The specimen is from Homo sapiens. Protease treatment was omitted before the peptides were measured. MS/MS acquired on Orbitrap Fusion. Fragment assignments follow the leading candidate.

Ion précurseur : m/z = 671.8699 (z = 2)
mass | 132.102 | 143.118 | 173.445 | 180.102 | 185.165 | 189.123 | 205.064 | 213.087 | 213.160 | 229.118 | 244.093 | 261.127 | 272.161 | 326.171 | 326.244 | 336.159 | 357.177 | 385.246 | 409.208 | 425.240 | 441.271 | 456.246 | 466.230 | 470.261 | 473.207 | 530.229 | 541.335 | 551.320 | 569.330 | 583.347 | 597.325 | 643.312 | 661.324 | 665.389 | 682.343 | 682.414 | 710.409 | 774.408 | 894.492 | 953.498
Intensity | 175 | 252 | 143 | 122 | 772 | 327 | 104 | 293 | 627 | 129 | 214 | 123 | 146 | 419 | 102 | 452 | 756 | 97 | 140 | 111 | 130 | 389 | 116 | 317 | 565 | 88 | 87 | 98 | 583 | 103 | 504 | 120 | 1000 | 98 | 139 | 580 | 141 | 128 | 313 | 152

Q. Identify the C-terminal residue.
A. Leucine or isoleucine (L/I)

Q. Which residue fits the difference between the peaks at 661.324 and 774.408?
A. The gap is 113.084, which matches leucine or isoleucine (L/I), residue mass 113.084.

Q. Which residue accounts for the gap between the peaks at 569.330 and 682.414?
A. The two peaks differ by 113.084; this matches leucine or isoleucine (L/I), residue mass 113.084.

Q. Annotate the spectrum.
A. {"y1": 132.102, "y2": 189.123, "y3": 336.159, "y6": 661.324, "y7": 774.408, "b2": 213.160, "b3": 326.244, "b4": 441.271, "b5": 569.330, "b6": 682.414, "b8": 894.492, "y3-CH4SO": 272.161, "y4-CH4SO": 385.246, "y6-CH4SO": 597.325, "y6-H2O": 643.312, "y7-CH4SO": 710.409, "y9-CH4SO": 953.498, "b5-H2O": 551.320, "b6-NH3": 665.389, "a2": 185.165, "a5": 541.335, "int. M(ox)G": 205.064, "int. PD": 213.087, "int. ID": 229.118, "int. DQ": 244.093, "int. LM(ox)": 261.127, "int. LPD": 326.171, "int. IDQ": 357.177, "int. IIDQ": 470.261, "int. PDLM(ox)": 473.207, "int. PDLM(ox)G": 530.229}

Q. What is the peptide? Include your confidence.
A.
* VIIDQLPDLM(ox)GL: 99%

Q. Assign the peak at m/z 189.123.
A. The peak at m/z 189.123 comes from y2, that is, the last 2 residues (GL), charge 1+.

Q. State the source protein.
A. Low-density lipoprotein receptor-related protein 5-like protein (LRP5L, A4QPB2), residues 198 to 209; number of other genes with the same peptide: 2.

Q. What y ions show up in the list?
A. y1, y2, y3, y6 and y7.